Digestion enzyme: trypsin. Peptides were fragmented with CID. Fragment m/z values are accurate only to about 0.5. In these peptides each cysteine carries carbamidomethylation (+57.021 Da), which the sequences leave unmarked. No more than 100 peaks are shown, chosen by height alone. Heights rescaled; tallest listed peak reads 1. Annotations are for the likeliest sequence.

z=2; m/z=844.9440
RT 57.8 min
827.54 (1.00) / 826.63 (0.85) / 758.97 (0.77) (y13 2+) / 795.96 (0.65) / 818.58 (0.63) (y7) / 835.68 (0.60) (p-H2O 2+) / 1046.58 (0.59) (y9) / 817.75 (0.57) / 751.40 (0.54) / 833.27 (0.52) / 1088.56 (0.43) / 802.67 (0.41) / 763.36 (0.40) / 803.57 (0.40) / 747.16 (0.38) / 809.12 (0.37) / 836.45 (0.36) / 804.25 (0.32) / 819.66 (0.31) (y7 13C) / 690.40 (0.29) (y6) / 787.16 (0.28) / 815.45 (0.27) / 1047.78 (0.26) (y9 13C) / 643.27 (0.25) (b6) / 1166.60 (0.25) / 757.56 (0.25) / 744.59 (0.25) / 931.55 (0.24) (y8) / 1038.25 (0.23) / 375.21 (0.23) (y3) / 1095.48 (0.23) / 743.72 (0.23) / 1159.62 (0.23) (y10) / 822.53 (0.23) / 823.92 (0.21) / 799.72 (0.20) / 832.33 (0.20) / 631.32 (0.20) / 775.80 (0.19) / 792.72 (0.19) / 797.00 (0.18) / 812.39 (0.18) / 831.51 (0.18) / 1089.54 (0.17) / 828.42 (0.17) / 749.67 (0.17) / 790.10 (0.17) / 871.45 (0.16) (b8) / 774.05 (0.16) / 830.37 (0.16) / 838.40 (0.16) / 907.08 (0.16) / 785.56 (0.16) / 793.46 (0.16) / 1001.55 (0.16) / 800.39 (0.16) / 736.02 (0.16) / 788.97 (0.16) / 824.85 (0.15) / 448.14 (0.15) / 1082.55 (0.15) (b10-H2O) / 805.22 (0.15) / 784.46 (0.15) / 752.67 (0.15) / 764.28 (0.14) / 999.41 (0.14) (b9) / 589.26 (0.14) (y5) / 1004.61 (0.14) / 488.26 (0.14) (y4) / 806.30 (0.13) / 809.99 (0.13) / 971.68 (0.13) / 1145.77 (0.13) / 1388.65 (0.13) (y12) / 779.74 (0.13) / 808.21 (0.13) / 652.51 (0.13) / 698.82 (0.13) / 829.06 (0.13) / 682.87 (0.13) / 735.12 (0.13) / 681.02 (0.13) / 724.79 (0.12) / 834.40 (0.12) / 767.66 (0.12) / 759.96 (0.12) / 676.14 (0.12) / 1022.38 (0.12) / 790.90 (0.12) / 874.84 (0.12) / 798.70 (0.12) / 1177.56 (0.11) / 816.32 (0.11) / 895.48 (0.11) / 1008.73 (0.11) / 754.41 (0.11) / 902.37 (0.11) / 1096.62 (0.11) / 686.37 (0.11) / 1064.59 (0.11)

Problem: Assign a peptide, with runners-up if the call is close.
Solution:
1) TAQDNIDLQTTILSR [0.99]

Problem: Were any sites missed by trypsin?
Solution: Missed sites: 0.